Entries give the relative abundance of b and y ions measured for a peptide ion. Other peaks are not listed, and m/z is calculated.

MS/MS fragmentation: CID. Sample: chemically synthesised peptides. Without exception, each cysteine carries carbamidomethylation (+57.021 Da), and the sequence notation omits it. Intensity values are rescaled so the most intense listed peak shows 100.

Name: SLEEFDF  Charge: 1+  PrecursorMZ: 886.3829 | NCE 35
(281.1132 | 1) (y2)
(330.1660 | 4) (b3)
(428.1816 | 3) (y3)
(459.2086 | 29) (b4)
(557.2242 | 9) (y4)
(606.2770 | 45) (b5)
(686.2668 | 16) (y5)
(721.3039 | 100) (b6)
(799.3509 | 2) (y6)

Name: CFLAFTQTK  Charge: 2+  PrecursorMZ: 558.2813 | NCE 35
(248.1605 | 4) (y2)
(308.1064 | 43) (b2)
(376.2191 | 6) (y3)
(404.7318 | 7) (y7²⁺)
(421.1904 | 70) (b3)
(477.2667 | 33) (y4)
(478.2660 | 5) (y8²⁺)
(492.2275 | 24) (b4)
(624.3351 | 66) (y5)
(639.2960 | 10) (b5)
(695.3723 | 100) (y6)
(740.3436 | 3) (b6)
(808.4564 | 100) (y7)
(868.4022 | 3) (b7)
(955.5247 | 3) (y8)
(969.4499 | 3) (b8)

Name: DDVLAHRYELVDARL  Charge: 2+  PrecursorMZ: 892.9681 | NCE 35
(359.2401 | 52) (y3)
(443.2137 | 4) (b4)
(474.2671 | 7) (y4)
(489.7664 | 1) (y8²⁺)
(514.2507 | 2) (b5)
(550.2620 | 2) (b9²⁺)
(606.8040 | 2) (b10²⁺)
(636.3464 | 2) (y10²⁺)
(651.3097 | 1) (b6)
(656.3383 | 3) (b11²⁺)
(671.8649 | 2) (y11²⁺)
(686.4196 | 7) (y6)
(713.8517 | 2) (b12²⁺)
(728.4070 | 3) (y12²⁺)
(749.3702 | 1) (b13²⁺)
(777.9412 | 100) (y13²⁺)
(807.4108 | 2) (b7)
(815.4622 | 3) (y7)
(827.4208 | 11) (b14²⁺)
(835.4547 | 49) (y14²⁺)
(978.5255 | 5) (y8)
(1099.5167 | 8) (b9)
(1134.6266 | 1) (y9)
(1212.6007 | 1) (b10)
(1311.6692 | 8) (b11)
(1426.6962 | 61) (b12)

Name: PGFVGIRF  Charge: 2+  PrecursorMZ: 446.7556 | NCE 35
(155.0815 | 18) (b2)
(166.0863 | 4) (y1)
(302.1499 | 41) (b3)
(322.1874 | 9) (y2)
(364.2161 | 29) (b7²⁺)
(369.7185 | 2) (y6²⁺)
(401.2183 | 24) (b4)
(435.2714 | 9) (y3)
(458.2398 | 4) (b5)
(492.2929 | 100) (y4)
(571.3239 | 4) (b6)
(591.3613 | 51) (y5)
(727.4250 | 4) (b7)
(738.4297 | 32) (y6)
(795.4512 | 33) (y7)

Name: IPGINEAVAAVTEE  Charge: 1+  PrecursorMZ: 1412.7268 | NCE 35
(495.2926 | 2) (b5)
(624.3351 | 5) (b6)
(695.3723 | 4) (b7)
(794.4407 | 22) (b8)
(865.4778 | 21) (b9)
(918.4415 | 4) (y9)
(936.5149 | 44) (b10)
(1035.5834 | 100) (b11)
(1136.6310 | 8) (b12)
(1202.5900 | 2) (y12)
(1265.6736 | 48) (b13)
(1299.6427 | 9) (y13)